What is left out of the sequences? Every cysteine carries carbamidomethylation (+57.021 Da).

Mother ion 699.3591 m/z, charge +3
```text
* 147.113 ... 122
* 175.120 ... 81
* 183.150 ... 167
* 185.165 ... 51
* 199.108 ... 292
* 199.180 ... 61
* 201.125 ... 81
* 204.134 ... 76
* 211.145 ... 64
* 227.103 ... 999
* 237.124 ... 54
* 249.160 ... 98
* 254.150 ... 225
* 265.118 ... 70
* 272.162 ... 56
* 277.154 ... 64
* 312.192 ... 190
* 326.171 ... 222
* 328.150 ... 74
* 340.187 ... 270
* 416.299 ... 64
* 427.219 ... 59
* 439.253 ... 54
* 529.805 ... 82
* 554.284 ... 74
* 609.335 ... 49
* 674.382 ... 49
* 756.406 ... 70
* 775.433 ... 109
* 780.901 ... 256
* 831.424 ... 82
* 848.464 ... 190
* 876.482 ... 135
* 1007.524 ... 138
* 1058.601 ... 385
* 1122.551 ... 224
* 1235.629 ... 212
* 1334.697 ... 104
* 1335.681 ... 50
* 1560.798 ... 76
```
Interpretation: GTLYTPEVLDMTTEELRK
Estimated confidence: 99%
Elemental formula: C91H150N22O32S; Intensity explained: 40%; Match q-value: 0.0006; Protein's organism: Caenorhabditis elegans; Observed mass: 2095.055 Da
Annotated peaks: 147.113 [y1] | 416.299 [y3] | 674.382 [y5] | 775.433 [y6] | 876.482 [y7] | 1007.524 [y8] | 1122.551 [y9] | 1235.629 [y10] | 1334.697 [y11] | 1560.798 [y13] | 780.901 [y13 2+] | 831.424 [y14 2+] | 272.162 [b3] | 254.150 [b3-H2O] | 326.171 [int(PEV)] | 328.150 [int(TPE)] | 427.219 [int(TPEV)] | 439.253 [int(PEVL)] | 554.284 [int(PEVLD)]

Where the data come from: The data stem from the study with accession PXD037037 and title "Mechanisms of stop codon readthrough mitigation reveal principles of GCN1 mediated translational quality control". Organisms in this study: Caenorhabditis elegans and Homo sapiens. The enzyme used for digestion was trypsin. The fragmentation method was HCD, and the measurements were made on Q Exactive HF.